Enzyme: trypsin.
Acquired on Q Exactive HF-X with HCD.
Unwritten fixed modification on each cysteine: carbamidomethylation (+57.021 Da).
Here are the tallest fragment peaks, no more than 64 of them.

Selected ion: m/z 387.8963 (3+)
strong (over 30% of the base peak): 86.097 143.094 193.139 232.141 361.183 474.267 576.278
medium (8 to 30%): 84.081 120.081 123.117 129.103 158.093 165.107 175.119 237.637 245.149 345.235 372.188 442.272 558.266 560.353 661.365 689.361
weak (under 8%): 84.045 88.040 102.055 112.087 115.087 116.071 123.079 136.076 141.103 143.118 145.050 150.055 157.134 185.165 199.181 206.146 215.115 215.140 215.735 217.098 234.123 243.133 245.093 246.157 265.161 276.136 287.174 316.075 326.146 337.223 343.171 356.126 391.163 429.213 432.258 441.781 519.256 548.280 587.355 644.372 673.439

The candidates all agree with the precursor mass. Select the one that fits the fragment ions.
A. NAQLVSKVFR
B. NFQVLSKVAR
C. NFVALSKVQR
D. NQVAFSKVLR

Option: B; peptide: NFQVLSKVAR.

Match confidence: firm, 98%
Fragment annotation:
ion	m/z
y1	175.119
y2	246.157
y5	560.353
y6	673.439
y6 2+	337.223
b6	689.361
y1-NH3	158.093
y8-H2O 2+	441.781
y8-NH3 2+	442.272
b2-NH3	245.093
a2	234.123
a6	661.365
Imm-Q-NH3	84.045
Imm-K-NH3	84.081
Imm-L/I	86.097
Imm-R-NH3	112.087
Imm-F	120.081